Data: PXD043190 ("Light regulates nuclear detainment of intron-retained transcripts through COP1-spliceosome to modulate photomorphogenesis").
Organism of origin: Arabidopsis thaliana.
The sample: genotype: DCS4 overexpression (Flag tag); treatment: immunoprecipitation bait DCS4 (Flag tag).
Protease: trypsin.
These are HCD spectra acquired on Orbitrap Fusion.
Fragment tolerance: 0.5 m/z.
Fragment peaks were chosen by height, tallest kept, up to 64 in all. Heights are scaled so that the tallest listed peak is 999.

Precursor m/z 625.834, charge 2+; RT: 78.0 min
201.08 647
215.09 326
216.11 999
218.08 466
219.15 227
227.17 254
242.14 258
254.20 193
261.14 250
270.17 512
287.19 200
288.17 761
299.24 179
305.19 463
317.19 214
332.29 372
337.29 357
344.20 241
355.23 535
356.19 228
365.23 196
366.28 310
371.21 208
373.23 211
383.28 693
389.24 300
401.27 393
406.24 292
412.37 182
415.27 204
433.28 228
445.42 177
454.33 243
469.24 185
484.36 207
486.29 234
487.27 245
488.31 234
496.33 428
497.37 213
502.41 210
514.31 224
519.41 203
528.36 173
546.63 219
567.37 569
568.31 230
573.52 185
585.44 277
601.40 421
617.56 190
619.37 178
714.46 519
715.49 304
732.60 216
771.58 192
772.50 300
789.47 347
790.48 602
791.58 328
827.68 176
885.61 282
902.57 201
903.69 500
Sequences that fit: {"EGTILAFLTSQA": "firm"}
PTMs: none | Elemental formula: C56H91N13O19 | Matched intensity: 35% | Bonds covered: 8 of 11 | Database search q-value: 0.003 | Neutral mass: 1249.653 Da | Termini: one end was not made by the enzyme | Residues the ladder does not order: E1-T3, Q11-A12
Peak assignments:
201.08 647 n/a
215.09 326 n/a
216.11 999 n/a
218.08 466 y2
219.15 227 n/a
227.17 254 n/a
242.14 258 n/a
254.20 193 n/a
261.14 250 n/a
270.17 512 b3-18
287.19 200 y3-18
288.17 761 b3
299.24 179 n/a
305.19 463 y3
317.19 214 n/a
332.29 372 n/a
337.29 357 n/a
344.20 241 n/a
355.23 535 n/a
356.19 228 n/a
365.23 196 n/a
366.28 310 n/a
371.21 208 n/a
373.23 211 a4
383.28 693 b4-18
389.24 300 n/a
401.27 393 b4
406.24 292 y4
412.37 182 n/a
415.27 204 n/a
433.28 228 n/a
445.42 177 n/a
454.33 243 n/a
469.24 185 n/a
484.36 207 n/a
486.29 234 a5
487.27 245 n/a
488.31 234 n/a
496.33 428 b5-18
497.37 213 n/a
502.41 210 n/a
514.31 224 b5
519.41 203 y5
528.36 173 n/a
546.63 219 n/a
567.37 569 b6-18
568.31 230 b6-18 iso1
573.52 185 n/a
585.44 277 b6
601.40 421 n/a
617.56 190 n/a
619.37 178 n/a
714.46 519 b7-18
715.49 304 b7-18 iso1
732.60 216 n/a
771.58 192 n/a
772.50 300 n/a
789.47 347 n/a
790.48 602 n/a
791.58 328 n/a
827.68 176 n/a
885.61 282 n/a
902.57 201 n/a
903.69 500 n/a